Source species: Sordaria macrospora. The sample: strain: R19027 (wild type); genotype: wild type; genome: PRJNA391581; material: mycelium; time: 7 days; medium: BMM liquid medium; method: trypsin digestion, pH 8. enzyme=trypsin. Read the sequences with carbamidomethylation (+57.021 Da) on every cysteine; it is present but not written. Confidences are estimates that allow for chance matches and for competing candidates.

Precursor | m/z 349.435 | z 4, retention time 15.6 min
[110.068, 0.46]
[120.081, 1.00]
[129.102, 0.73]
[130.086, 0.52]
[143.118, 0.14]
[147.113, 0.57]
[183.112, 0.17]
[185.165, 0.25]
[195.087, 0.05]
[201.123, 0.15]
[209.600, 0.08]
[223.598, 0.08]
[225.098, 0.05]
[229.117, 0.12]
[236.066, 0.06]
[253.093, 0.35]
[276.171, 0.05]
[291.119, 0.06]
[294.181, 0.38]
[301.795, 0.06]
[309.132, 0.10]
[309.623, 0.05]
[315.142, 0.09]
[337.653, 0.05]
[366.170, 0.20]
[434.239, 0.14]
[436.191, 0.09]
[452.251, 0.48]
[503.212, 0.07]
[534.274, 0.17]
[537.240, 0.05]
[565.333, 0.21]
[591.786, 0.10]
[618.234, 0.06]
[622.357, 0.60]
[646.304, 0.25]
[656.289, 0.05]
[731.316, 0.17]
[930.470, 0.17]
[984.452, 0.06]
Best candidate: VLDHGNHGLGTFK
Confidence in the match: near certain
Modified residues: none | Elemental formula: C62H95N19O18 | Calculated monoisotopic mass: 1393.7102 Da | Matched intensity: 71% | Protein's organism: Sordaria macrospora | Stretches of unproven order: V1-L2, H4-H7, G10-T11
Interpreted peaks:
| m/z | ion |
|---|---|
| 120.081 | immonium F |
| 129.102 | y1-H2O |
| 130.086 | y1-NH3 |
| 147.113 | y1 |
| 185.165 | a2 |
| 195.087 | int. HG |
| 201.123 | int. LD-CO |
| 225.098 | int. DH-CO |
| 229.117 | int. LD |
| 253.093 | int. DH |
| 276.171 | y2-H2O |
| 294.181 | y2 |
| 309.132 | int. HGN |
| 434.239 | y4-H2O |
| 452.251 | y4 |
| 534.274 | y10^2 |
| 565.333 | y5 |
| 591.786 | y11^2 |
| 622.357 | y6 |